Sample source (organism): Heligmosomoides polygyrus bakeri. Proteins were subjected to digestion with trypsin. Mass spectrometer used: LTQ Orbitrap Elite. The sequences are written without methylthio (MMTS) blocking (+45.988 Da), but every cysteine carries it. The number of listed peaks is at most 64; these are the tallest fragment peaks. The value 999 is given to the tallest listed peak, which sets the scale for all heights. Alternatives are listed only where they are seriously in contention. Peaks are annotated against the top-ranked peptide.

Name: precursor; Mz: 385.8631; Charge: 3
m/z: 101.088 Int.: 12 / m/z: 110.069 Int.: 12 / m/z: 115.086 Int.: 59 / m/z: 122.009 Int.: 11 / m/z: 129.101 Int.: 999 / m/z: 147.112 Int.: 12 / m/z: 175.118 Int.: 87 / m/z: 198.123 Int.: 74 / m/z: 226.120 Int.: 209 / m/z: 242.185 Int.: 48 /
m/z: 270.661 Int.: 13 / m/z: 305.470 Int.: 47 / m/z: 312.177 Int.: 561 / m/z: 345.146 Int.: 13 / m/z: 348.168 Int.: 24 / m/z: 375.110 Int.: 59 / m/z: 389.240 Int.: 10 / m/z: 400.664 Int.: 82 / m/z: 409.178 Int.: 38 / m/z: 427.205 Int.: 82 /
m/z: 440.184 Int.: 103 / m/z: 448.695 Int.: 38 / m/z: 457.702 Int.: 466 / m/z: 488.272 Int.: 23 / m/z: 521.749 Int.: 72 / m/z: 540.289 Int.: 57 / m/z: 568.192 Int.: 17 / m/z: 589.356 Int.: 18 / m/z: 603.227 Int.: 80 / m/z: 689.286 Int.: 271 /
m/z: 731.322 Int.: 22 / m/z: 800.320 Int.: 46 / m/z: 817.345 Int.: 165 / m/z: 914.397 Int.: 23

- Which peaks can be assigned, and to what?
  y1: 175.118
internal PQ-CO: 198.123
internal PQ: 226.120
b2: 242.185
y7+++: 305.470
y2: 312.177
y5++: 345.146
y8+++: 348.168
y6-NH3++: 400.664
y6++: 409.178
y3: 427.205
y7-H2O++: 448.695
y7++: 457.702
y8++: 521.749
y4: 540.289
internal PQCLD: 603.227
y5: 689.286
y6-NH3: 800.320
y6: 817.345
y7: 914.397

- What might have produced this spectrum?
  LKPQCLDHR 99%